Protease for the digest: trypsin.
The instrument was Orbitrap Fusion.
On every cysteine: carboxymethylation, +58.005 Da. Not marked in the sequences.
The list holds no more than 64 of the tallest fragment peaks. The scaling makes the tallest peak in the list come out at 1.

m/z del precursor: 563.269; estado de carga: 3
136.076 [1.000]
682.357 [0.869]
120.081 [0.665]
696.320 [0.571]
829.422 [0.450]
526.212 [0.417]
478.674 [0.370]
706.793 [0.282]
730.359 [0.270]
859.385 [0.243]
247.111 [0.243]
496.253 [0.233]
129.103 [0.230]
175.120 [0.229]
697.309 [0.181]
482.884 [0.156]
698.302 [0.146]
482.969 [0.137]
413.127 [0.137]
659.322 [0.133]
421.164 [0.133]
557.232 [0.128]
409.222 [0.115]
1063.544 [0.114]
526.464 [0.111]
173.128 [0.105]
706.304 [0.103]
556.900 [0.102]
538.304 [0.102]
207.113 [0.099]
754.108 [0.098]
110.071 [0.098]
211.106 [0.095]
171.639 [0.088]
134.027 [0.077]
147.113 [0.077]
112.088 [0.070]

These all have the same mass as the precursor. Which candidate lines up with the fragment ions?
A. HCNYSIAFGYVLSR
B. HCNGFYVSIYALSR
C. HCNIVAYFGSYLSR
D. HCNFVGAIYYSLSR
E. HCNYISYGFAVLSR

It is C, HCNIVAYFGSYLSR. Matches (b and y ions) = 3 for A, 2 for B, 8 for C, 2 for D and 2 for E.

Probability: 0.99
Marked peaks: [(175.120, "y1 +R"), (538.304, "y4 +YLS"), (682.357, "y6 +GS"), (829.422, "y7 +F"), (413.127, "b3 +HCN"), (526.212, "b4 +I"), (696.320, "b6 +VA"), (859.385, "b7 +Y"), (110.071, "imm. H"), (112.088, "imm. R-NH3"), (120.081, "imm. F"), (136.076, "imm. Y")]